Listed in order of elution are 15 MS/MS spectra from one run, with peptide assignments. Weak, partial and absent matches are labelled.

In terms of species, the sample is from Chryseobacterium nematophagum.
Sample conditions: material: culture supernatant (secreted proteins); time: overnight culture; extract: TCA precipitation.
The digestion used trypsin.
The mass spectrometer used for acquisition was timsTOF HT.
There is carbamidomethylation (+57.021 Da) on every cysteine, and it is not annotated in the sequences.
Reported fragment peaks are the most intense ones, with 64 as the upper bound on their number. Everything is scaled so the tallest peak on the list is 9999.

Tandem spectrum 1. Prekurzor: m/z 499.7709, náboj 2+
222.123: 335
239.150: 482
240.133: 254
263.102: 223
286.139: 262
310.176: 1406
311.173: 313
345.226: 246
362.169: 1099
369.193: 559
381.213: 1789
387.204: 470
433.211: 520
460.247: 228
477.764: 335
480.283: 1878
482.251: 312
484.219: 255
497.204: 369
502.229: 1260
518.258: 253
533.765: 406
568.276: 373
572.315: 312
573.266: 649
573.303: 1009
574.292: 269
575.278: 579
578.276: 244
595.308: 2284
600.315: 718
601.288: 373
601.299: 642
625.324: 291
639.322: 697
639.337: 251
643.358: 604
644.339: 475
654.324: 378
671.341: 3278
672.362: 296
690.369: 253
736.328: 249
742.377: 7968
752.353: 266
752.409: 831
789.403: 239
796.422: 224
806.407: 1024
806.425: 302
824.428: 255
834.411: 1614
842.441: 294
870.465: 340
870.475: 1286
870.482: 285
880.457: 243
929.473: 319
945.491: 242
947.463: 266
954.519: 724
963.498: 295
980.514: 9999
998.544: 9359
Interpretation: QKFDVAYK (0.99)
Modified residues: none
Intensity explained: 38%
Peaks accounted for:
ion	m/z
y6	742.377
y5	595.308
y4	480.283
y3	381.213
b7-H2O	834.411
y2	310.176
y7	870.475
b4-NH3	502.229
int FDV	362.169
b5-H2O	600.315
b5-NH3	601.299
int FDVA	433.211
b2-H2O	239.150
b3-NH3	387.204
int DVA	286.139
b2-NH3	240.133
y5-NH3	578.276
int FD	263.102

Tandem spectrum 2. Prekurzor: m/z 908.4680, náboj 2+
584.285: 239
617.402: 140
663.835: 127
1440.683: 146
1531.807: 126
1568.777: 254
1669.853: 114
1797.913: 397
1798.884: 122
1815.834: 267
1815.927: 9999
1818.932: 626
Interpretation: FHADIKDQEDQIKTK (0.90)
Modified residues: none
Intensity explained: 87%
Peaks accounted for:
ion	m/z
p	1815.927
b13	1568.777
b5	584.285
b12	1440.683
y5	617.402
y13	1531.807

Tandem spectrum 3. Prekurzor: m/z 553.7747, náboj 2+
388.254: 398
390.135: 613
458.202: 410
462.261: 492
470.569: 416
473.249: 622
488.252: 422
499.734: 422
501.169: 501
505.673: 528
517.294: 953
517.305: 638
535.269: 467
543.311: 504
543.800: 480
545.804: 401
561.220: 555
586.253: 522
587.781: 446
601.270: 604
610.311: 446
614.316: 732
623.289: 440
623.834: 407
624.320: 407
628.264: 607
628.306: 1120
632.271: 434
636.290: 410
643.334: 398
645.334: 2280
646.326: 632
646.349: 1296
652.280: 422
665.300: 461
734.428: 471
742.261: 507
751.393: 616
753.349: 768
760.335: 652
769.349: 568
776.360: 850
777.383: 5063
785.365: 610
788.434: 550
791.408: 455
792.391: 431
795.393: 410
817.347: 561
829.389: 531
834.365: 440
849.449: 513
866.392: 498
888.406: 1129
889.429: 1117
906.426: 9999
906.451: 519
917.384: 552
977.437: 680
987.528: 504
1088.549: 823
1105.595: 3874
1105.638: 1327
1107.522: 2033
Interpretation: SIEMEELQK (0.98)
Modified residues: none
Intensity explained: 34%
Peaks accounted for:
ion	m/z
y7	906.426
y6	777.383
y5	646.349
y7-H2O	888.406
y4	517.294
int EME	390.135
y3	388.254

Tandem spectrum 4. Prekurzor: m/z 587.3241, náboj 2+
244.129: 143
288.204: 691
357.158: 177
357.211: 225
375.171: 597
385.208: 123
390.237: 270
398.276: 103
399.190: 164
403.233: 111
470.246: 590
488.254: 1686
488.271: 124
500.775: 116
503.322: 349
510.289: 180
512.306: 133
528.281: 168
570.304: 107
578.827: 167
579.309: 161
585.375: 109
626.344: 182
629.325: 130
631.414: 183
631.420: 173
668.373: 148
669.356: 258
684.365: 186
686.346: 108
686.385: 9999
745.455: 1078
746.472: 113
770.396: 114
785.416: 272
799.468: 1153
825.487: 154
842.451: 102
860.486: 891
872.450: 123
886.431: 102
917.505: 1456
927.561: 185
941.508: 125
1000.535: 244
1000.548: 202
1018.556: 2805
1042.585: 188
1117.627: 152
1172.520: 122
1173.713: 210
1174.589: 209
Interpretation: MDKIPSVDLR (0.99)
Modified residues: none
Intensity explained: 59%
Peaks accounted for:
ion	m/z
y6	686.385
b4	488.254
y7	799.468
y2	288.204
b3	375.171
b4-H2O	470.246
y6-NH3	669.356
int DKI	357.211
y9	1042.585
y8	927.561
b3-H2O	357.158
int PSVD	399.190
y6-H2O	668.373
int DK	244.129
y3	403.233
b8	886.431

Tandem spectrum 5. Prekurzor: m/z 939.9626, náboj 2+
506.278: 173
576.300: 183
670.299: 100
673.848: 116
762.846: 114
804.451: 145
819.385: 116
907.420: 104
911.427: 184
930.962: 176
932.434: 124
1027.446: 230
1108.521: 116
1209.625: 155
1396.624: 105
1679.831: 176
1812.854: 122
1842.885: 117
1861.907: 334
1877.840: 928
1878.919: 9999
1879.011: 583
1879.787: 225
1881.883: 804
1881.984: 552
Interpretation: AQFGEHEIDFKAPYAR (0.90)
Modified residues: none
Intensity explained: 70%
Peaks accounted for:
ion	m/z
p	1878.919
b9	1027.446
p-H2O++	930.962
y14	1679.831
y4	506.278
y10	1209.625
y11++	673.848
b6	670.299

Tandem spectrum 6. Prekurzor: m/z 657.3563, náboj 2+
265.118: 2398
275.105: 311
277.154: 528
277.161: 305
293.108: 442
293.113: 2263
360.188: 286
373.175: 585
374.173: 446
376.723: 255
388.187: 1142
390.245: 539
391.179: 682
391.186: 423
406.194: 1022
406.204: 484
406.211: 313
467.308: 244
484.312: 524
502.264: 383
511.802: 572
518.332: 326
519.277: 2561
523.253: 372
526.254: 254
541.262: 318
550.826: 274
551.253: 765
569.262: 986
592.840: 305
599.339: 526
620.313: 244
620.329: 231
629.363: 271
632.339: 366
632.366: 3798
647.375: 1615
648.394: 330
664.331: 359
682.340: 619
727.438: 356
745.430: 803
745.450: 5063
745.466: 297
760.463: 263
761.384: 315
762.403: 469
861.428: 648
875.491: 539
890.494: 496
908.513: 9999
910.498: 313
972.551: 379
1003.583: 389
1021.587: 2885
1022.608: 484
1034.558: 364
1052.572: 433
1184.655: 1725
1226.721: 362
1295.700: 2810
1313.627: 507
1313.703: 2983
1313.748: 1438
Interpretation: EYIYLLKEDK (0.99)
Modified residues: none
Intensity explained: 70%
Peaks accounted for:
ion	m/z
y7	908.513
y6	745.450
y5	632.366
p	1313.703
y8	1021.587
y4	519.277
a2	265.118
b2	293.113
y9	1184.655
b3-H2O	388.187
b3	406.194
b4	569.262
b4-H2O	551.253
y3	391.179
b5	682.340
y3-H2O	373.175
int YI	277.154
int LLKE	484.312
y7-H2O	890.494
b8	1052.572
y8-H2O	1003.583
b8-H2O	1034.558
b5-H2O	664.331
y6-H2O	727.438
int YLLK	518.332
a4	541.262
b2-H2O	275.105
y9++	592.840

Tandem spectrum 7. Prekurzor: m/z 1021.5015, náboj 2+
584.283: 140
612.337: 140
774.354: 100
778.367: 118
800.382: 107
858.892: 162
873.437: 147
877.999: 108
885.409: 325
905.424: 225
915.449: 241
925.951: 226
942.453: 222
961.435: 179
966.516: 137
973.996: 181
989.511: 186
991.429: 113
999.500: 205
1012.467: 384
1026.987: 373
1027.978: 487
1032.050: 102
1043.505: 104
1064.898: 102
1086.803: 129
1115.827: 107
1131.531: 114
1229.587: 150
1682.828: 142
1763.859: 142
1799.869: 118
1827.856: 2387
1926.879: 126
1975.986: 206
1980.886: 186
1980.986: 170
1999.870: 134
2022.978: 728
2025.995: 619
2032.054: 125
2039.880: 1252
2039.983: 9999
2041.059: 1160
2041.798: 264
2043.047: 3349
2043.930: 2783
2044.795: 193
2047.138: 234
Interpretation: TLPSVNSNTELSSQYM(+15.99)VR (0.90)
Modified residues: oxidation on M16
Intensity explained: 12%
Peaks accounted for:
ion	m/z
y16	1827.856
y16-H2O++	905.424
y8	999.500
y10	1229.587
y16-CH4SO	1763.859
y4	584.283
b6	612.337
b10	1043.505

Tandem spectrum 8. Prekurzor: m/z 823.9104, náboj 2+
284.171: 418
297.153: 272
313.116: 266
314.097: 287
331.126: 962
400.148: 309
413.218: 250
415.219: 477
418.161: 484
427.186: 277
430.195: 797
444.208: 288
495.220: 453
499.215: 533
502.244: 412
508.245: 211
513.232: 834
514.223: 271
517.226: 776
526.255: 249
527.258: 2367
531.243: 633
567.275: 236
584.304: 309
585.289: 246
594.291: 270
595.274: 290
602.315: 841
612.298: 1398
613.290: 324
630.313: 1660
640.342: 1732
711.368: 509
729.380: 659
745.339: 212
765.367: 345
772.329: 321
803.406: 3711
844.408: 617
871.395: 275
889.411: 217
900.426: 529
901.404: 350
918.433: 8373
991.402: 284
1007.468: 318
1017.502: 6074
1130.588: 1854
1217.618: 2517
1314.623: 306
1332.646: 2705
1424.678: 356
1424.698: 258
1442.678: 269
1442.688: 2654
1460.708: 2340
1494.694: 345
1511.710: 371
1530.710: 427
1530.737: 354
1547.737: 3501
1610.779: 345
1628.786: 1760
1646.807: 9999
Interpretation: VSQDSLVDYINEHK (0.99)
Modified residues: none
Intensity explained: 84%
Peaks accounted for:
ion	m/z
p	1646.807
y7	918.433
y8	1017.502
y6	803.406
y13	1547.737
y11	1332.646
y12-H2O	1442.688
y10	1217.618
y4	527.258
y12	1460.708
y9	1130.588
y5	640.342
b6	630.313
b6-H2O	612.298
int SQD	331.126
a6	602.315
b4	430.195
b5	517.226
b7	729.380
b8	844.408
b5-H2O	499.215
y7-H2O	900.426
b7-H2O	711.368
int DSLV	415.219
y13-NH3	1530.710
y2	284.171
y7-NH3	901.404
y13-H2O++	765.367
b6-NH3	613.290
b9	1007.468
int QDSL	444.208
b3-H2O	297.153
int SQD-H2O	313.116
y3	413.218

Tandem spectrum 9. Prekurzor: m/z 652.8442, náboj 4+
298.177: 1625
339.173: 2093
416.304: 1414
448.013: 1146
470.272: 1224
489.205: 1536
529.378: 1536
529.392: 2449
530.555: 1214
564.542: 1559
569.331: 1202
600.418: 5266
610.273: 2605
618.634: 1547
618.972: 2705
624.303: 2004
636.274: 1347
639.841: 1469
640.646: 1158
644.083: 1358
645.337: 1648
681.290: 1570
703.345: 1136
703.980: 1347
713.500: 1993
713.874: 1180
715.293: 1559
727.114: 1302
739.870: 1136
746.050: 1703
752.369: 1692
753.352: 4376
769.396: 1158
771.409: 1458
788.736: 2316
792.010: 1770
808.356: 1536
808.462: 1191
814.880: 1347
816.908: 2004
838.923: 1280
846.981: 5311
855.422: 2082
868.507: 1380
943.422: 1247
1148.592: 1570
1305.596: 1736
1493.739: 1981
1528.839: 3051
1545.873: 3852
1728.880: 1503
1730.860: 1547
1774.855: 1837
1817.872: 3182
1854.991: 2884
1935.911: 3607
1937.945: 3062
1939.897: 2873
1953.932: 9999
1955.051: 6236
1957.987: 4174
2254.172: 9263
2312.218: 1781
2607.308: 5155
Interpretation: QVQPDNAYFGEKDFQQLAIIRK (0.90)
Modified residues: none
Intensity explained: 19%
Peaks accounted for:
ion	m/z
y14++	846.981
y5	600.418
b7	753.352
y13	1545.873
y13-NH3	1528.839
b3-NH3	339.173
y6	713.500
y4	529.378
y3	416.304

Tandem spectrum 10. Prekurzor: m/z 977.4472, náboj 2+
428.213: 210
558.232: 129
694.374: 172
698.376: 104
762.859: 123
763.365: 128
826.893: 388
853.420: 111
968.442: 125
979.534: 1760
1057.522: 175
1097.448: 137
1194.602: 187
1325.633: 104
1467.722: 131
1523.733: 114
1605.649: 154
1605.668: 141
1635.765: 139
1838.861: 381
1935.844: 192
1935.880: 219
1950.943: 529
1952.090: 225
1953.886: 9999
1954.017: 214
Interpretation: DWQGAAMHAEYFESIAK (0.90)
Modified residues: none
Intensity explained: 77%
Peaks accounted for:
ion	m/z
p	1953.886
y15++	826.893
y16	1838.861
y10	1194.602
y9	1057.522
y6	694.374
b14-H2O	1605.649
y15-NH3	1635.765
b10	1097.448
y13	1467.722
b5	558.232
y14++ 13C	763.365
p-H2O++	968.442
y14++	762.859
y11	1325.633

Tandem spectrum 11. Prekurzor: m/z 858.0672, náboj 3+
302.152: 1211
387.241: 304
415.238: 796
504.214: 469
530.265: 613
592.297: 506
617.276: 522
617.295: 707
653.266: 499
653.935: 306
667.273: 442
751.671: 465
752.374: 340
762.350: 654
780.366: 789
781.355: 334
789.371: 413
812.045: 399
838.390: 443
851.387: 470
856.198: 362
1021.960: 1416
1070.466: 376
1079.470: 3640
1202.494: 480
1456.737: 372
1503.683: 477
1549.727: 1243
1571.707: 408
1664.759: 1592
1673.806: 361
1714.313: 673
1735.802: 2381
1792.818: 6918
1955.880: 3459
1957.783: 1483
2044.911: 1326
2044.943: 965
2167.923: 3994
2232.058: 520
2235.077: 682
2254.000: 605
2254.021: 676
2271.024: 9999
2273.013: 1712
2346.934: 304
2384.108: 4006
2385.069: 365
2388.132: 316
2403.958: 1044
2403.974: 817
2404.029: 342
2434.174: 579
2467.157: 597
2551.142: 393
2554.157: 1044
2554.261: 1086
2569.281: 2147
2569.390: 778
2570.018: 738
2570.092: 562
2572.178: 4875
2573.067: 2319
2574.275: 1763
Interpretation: GMIIDSYGADSNYSGEKFDSFLR (0.90)
Modified residues: none
Intensity explained: 56%
Peaks accounted for:
ion	m/z
y20	2271.024
y16	1792.818
p	2572.178
y21	2384.108
y19++	1079.470
y17	1955.880
y15	1735.802
y14	1664.759
y18++	1021.960
y13	1549.727
b3	302.152
b4	415.238
b7	780.366
b6	617.295
b7-H2O	762.350
b5	530.265
y20-NH3	2254.000
y19-H2O++	1070.466
a4	387.241

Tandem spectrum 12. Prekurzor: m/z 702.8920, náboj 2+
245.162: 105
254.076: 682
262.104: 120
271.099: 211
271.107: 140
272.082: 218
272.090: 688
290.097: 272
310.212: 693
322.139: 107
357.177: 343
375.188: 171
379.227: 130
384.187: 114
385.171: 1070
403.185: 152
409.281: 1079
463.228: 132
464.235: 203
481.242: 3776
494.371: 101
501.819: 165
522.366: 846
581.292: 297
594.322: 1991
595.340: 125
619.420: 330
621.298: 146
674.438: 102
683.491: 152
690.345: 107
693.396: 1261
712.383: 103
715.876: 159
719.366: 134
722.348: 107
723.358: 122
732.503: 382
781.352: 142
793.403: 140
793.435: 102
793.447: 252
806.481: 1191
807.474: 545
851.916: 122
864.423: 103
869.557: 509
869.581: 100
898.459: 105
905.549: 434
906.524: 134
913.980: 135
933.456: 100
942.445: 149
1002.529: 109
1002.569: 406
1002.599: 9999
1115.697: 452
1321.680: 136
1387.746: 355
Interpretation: DSSIPVLVIPIHD (0.99)
Modified residues: none
Intensity explained: 78%
Peaks accounted for:
ion	m/z
y9	1002.599
y4	481.242
y5	594.322
y6	693.396
y7	806.481
int PVLV	409.281
b4-H2O	385.171
int PVLVI	522.366
int IPV	310.212
b3-H2O	272.090
y10	1115.697
y8	905.549
int PVLVIP	619.420
b6-H2O	581.292
b3	290.097
b8-H2O	793.447
a4	375.188
b4	403.185
y2	271.107
b9-H2O	906.524
y4-H2O	463.228
a3	262.104
y3	384.187
b7	712.383

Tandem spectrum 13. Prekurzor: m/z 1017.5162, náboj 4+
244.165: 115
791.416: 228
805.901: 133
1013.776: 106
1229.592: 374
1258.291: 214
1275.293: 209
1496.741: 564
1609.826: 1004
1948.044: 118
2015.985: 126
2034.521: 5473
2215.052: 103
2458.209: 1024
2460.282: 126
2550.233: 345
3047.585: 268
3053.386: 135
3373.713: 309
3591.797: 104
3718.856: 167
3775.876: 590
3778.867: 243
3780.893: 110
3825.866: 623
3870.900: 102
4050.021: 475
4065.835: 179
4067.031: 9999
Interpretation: YKGESEPIDLVAGHIPGAINIPFSENLDHNGYFLDPK (0.60)
Peaks accounted for:
ion	m/z
p	4067.031
y22	2458.209
b15	1609.826
y35	3775.876
b14	1496.741
y22++	1229.592
y31	3373.713
b35+++	1275.293
y34	3718.856
b19	1948.044
y2	244.165

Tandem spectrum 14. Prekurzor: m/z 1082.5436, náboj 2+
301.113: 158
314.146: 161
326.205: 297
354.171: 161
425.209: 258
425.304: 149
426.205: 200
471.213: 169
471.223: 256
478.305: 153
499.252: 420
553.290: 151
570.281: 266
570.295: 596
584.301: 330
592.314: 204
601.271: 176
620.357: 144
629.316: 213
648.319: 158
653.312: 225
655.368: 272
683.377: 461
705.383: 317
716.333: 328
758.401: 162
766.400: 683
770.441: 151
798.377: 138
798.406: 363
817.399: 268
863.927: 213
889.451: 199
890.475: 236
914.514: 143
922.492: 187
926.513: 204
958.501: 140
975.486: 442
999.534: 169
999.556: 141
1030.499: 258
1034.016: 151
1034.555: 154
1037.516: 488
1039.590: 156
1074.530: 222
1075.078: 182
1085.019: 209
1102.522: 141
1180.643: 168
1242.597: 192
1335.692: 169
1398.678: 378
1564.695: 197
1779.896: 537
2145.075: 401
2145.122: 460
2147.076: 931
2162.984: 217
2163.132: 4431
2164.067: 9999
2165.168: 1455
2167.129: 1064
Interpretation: VDGAGVALDTDLDGVIDLYDK (0.90)
Modified residues: none
Intensity explained: 45%
Peaks accounted for:
ion	m/z
p	2164.067
y6	766.400
b7	570.295
y9	1037.516
b8	683.377
y19++	975.486
b6	499.252
b15	1398.678
b9	798.406
y3	425.209
y5	653.312
b13	1242.597
y8	922.492

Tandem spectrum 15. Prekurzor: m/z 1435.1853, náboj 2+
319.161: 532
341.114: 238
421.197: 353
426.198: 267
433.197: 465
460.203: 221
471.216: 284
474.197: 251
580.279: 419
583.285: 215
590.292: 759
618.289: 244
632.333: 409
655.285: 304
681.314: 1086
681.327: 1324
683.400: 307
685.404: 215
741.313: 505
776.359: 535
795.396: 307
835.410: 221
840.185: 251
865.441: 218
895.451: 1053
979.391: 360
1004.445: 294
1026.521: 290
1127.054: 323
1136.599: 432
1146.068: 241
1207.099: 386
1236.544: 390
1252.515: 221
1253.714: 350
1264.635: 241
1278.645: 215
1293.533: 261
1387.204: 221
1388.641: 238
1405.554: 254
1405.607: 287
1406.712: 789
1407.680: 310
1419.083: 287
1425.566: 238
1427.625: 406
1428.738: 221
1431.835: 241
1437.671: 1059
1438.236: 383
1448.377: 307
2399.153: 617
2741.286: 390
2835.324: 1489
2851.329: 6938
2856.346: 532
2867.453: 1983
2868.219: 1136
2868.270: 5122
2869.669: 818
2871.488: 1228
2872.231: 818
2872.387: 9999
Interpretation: QDNIFSANNSGSNLGDVLQTITFNGDK (0.90)
Modified residues: none
Intensity explained: 14%
Peaks accounted for:
ion	m/z
y6	681.314
y8	895.451
a5	590.292
y23	2399.153
b7	776.359
y3	319.161
y4	433.197
y10	1136.599
y5	580.279
y26	2741.286
b9	1004.445
b4	471.216
b5	618.289
b3-NH3	341.114